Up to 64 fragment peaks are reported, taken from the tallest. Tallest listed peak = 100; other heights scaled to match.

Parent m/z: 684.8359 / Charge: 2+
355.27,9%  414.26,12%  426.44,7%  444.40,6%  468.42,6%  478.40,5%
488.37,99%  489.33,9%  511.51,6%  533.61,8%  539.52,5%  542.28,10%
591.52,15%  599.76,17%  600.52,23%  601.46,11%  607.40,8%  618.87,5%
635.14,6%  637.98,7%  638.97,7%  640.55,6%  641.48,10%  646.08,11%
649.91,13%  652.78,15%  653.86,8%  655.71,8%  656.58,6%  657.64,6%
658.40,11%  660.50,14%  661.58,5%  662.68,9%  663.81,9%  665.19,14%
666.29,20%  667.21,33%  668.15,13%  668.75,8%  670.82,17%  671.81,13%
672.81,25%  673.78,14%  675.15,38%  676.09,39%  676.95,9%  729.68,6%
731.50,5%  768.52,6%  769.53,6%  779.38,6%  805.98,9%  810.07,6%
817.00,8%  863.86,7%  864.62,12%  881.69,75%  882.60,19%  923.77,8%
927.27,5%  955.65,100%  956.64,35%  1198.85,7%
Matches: {"AVDQPEQIPEDK": 0.99}
PTMs: none; Elemental formula: C58H93N15O23; Error: +0.3 ppm; Backbone bonds with an ion: 6 of 11; Source protein: Uncharacterized protein (SELMODRAFT_443333, D8S0I6); Position in protein: 392-403; Taxon: Selaginella moellendorffii; Measured neutral mass: 1367.657 Da; Stretches of unproven order: A1-V2, D3-Q4, P9-K12
Explained peaks: 414.26 [b4+] | 478.40 [y8++] | 488.37 [y4+] | 489.33 [y4+ iso1] | 511.51 [b5+] | 676.09 [prec-H2O++] | 729.68 [y6+] | 768.52 [b7+] | 864.62 [b8-NH3+] | 881.69 [b8+] | 882.60 [b8+ iso1] | 955.65 [y8+] | 956.64 [y8+ iso1] | 1198.85 [y10+]

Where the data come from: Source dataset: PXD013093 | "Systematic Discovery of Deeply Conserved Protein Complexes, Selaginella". The biological material was derived from Selaginella moellendorffii. Sample conditions: run type: fraction series; material: green tissue; extract: native protein extract, size exclusion chromatography; fraction: SEC fraction 04. Proteolysis: trypsin. MS/MS acquired on Orbitrap Fusion Lumos. Low-resolution MS/MS; allow 0.5 m/z on fragment masses.